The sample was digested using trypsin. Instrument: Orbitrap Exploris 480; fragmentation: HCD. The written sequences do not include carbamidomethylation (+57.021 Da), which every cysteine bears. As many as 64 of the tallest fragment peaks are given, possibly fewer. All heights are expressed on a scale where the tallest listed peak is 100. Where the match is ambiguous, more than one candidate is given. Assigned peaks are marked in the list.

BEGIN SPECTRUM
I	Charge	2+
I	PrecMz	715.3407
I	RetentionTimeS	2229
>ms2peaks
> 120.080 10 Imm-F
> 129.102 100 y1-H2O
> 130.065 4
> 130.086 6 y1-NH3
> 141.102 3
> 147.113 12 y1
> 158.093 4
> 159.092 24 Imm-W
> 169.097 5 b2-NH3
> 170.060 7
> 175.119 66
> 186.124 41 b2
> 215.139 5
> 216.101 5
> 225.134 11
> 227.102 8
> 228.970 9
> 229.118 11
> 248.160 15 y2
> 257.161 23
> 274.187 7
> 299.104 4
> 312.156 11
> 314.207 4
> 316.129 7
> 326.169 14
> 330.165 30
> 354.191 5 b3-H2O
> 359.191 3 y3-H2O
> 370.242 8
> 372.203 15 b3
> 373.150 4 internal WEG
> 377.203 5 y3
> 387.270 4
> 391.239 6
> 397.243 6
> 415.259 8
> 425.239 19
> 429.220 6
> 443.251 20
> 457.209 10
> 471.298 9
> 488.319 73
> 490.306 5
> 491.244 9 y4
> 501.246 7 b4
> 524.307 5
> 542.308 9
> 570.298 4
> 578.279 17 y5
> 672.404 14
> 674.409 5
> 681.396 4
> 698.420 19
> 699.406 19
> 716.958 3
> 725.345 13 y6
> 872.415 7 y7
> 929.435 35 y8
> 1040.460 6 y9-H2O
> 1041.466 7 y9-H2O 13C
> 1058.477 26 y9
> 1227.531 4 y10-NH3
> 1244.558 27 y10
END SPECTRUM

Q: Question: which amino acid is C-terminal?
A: It is lysine (K).

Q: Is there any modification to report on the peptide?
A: No, there is none to report.

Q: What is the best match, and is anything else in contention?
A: GKWEGFFSNETK 0.99

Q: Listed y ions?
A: y1, y2, y3, y4, y5, y6, y7, y8, y9 and y10.